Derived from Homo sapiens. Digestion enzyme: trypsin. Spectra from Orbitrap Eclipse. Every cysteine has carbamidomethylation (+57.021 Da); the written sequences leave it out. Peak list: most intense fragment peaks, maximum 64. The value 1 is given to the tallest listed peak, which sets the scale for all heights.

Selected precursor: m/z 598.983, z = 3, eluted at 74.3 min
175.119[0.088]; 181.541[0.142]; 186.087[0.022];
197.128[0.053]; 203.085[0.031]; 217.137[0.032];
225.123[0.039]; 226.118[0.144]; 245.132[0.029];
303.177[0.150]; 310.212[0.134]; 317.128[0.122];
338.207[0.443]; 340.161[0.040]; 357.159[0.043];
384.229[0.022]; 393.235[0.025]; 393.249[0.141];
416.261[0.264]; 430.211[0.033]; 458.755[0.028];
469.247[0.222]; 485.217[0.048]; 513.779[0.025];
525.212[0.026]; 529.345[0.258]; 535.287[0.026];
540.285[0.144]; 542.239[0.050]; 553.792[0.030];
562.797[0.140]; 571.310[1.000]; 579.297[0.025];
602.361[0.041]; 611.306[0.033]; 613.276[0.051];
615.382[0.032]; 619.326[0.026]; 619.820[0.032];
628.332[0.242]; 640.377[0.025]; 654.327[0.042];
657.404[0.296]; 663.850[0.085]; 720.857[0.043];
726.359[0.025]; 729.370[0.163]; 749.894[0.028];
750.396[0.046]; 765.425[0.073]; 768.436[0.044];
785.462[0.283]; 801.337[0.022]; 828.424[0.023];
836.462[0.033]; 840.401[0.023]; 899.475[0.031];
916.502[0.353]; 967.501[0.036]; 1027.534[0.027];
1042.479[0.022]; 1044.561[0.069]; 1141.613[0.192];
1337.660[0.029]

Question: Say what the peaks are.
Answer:
y1 175.119
int AN 186.087
a2 197.128
int MA 203.085
int IM-CO 217.137
b2 225.123
int PQ 226.118
int IM 245.132
y2 303.177
a3 310.212
int MAN 317.128
b3 338.207
int NPQ 340.161
int PQM 357.159
y6^2 393.235
y3 416.261
int IMAN 430.211
y7^2 458.755
b4 469.247
int PQMQ 485.217
y4 529.345
b5 540.285
y9-NH3^2 562.797
y9^2 571.310
int PQMQQ 613.276
y10-NH3^2 619.820
y10^2 628.332
y5-NH3 640.377
b6 654.327
y5 657.404
y11^2 663.850
y12-NH3^2 720.857
int PQMQQL 726.359
y12^2 729.370
y6-NH3 768.436
y6 785.462
y7-NH3 899.475
y7 916.502
y8-NH3 1027.534
y8 1044.561
y9 1141.613

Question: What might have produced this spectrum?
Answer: (-17.03)-QLIMANPQMQQLIQR
Match probability: 0.99